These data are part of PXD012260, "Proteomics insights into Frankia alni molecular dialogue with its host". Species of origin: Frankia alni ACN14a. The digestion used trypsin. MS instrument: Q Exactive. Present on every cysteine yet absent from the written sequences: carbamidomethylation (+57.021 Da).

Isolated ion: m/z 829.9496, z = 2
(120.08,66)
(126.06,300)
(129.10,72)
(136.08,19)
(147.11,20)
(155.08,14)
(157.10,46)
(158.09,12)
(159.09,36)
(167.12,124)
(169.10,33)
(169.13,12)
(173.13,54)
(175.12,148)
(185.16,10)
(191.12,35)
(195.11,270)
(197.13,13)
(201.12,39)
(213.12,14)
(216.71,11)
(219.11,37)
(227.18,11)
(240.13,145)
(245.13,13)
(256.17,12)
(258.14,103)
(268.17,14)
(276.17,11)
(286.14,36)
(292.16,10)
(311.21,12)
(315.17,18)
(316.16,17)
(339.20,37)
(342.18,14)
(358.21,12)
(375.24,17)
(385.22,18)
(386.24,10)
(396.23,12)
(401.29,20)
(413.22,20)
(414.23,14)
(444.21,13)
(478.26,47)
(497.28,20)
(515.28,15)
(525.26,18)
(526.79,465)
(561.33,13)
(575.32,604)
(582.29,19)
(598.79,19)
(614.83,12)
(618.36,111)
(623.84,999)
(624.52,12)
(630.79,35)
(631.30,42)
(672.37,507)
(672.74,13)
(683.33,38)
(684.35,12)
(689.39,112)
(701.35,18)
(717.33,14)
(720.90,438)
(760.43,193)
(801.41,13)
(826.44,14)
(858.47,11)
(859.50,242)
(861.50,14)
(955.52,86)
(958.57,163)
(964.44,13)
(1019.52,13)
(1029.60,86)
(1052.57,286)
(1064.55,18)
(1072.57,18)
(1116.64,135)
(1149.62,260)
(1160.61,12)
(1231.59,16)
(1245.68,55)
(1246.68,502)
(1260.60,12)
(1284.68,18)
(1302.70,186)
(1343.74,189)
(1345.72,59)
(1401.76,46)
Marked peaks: 175.12 y1 +R; 401.29 y3 +LL; 858.47 y7; 955.52 y8 +P; 478.26 y8++; 1052.57 y9 +P; 526.79 y9++; 1149.62 y10 +P; 575.32 y10++; 1246.68 y11 +P; 623.84 y11++; 1343.74 y12 +P; 672.37 y12++; 720.90 y13++ +P; 219.11 b2 +FA; 316.16 b3 +P; 413.22 b4 +P; 158.09 y1-NH3; 191.12 a2; 385.22 a4; 167.12 internal-PP-CO; 169.10 internal-AP; 195.11 internal-PP; 227.18 internal-LL; 292.16 internal-PPP; 120.08 imm(F)
Candidate peptides: {"FAPPPPPPEQAELLR": 0.99}
Precursor mass error: +1.1 ppm
Intensity explained: 63%
Source protein: TIGR03089 family protein (FRAAL1224, Q0RRD5)
Precursor neutral mass: 1657.885 Da
Order not fixed by the main ion series: F1-A2, E9-E12
Probable co-eluting peptide: GVTVGESAVVAAGSVVTR, 2+, precursor 829.96. Ions: 157.10 b2; 258.14 b3; 276.17 y2; 375.24 y3; 618.36 y6; 689.39 y7; 760.43 y8; 859.50 y9; 958.57 y10; 1029.60 y11; 1116.64 y12; 1245.68 y13; 1284.68 b15; 1302.70 y14